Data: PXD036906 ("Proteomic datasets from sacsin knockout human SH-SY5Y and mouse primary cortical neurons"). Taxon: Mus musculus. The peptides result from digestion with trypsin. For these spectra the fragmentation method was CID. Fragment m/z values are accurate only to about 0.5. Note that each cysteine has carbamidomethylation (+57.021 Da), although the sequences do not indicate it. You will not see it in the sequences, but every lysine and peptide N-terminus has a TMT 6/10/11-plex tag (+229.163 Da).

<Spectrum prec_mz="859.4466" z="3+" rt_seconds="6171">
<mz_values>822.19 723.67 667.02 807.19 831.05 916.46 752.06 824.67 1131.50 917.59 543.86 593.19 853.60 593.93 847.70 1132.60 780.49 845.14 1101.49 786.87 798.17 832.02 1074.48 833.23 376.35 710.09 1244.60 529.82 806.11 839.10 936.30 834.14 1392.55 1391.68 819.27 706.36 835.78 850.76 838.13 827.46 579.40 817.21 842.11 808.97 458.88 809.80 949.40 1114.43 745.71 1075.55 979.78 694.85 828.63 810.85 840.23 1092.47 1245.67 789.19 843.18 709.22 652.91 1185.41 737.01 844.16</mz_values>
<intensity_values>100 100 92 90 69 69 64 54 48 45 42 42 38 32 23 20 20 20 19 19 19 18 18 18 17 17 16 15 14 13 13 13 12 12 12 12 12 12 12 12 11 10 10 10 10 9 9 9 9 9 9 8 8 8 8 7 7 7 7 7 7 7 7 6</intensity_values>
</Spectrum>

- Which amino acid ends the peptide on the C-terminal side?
  Lysine, written K.

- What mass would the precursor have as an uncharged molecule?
  It comes to 2575.318 Da, via (m/z − 1.00728) × 3.

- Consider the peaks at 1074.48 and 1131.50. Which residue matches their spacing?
  The distance between the peaks is 57.02, which fits the residue mass of glycine (G), 57.02.

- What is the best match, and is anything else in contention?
  MEGLECHVFIGGTPLSQDK
Estimated confidence: firm, 99%

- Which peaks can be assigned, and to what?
  y1 (376.35); y4 (706.36); y5 (819.27); y6 (916.46); y6 2+ (458.88); y8 (1074.48); y9 (1131.50); y10 (1244.60); y11 (1391.68); y12 2+ (745.71); b5 (789.19); b6 (949.40); b7 2+ (543.86); b8 (1185.41); b8 2+ (593.19); b9 2+ (667.02); b10 2+ (723.67); b11 2+ (752.06); b12 2+ (780.49); b13 2+ (831.05); b15 2+ (936.30); b16 2+ (979.78); b18 2+ (1101.49); y12-H2O 2+ (737.01); precursor-H2O 3+ (853.60); y6 isotope (917.59); y8 isotope (1075.55); y9 isotope (1132.60); y10 isotope (1245.67); y11 isotope (1392.55)